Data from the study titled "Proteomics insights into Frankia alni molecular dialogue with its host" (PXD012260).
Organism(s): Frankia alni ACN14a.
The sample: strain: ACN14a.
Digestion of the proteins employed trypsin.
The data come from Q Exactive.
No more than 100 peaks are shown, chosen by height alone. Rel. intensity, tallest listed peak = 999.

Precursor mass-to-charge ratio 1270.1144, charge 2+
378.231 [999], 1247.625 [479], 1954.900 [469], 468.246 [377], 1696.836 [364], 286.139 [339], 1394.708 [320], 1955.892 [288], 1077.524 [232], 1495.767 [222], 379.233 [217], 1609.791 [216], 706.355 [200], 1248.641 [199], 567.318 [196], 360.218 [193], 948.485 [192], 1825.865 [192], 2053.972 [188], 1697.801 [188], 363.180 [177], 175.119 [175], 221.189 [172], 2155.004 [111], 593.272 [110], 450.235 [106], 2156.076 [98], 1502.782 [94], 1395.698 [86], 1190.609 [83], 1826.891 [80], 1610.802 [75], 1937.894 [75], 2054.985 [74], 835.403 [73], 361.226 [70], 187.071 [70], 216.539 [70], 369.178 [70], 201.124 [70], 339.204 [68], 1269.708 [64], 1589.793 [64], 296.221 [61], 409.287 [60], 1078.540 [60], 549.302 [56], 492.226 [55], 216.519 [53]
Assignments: 175.119 y1, 187.071 b2, 201.124 internal-VT, 286.139 b3, 363.180 y3, 468.246 b5-18, 492.226 y4, 567.318 b6-18, 593.272 y5, 706.355 y6, 835.403 y7, 948.485 y8, 1077.524 y9, 1190.609 y10, 1247.625 y11, 1394.708 y12, 1495.767 y13, 1609.791 y14, 1610.802 y14 iso1, 1696.836 y15, 1825.865 y16, 1937.894 y17-17, 1954.900 y17, 1955.892 y17 iso1, 2053.972 y18, 2054.985 y18 iso1, 2155.004 y19
Putative peptide: EGVVTVEESNTFGLELELTEGMR (99%)
PTMs: none
Monoisotopic mass: 2538.2159 Da
Mass error: -0.7 ppm
Backbone bonds with an ion: 20 of 22
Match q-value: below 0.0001
Observed mass: 2538.214 Da
Residues whose order the peaks leave open: E1-G2, G21-M22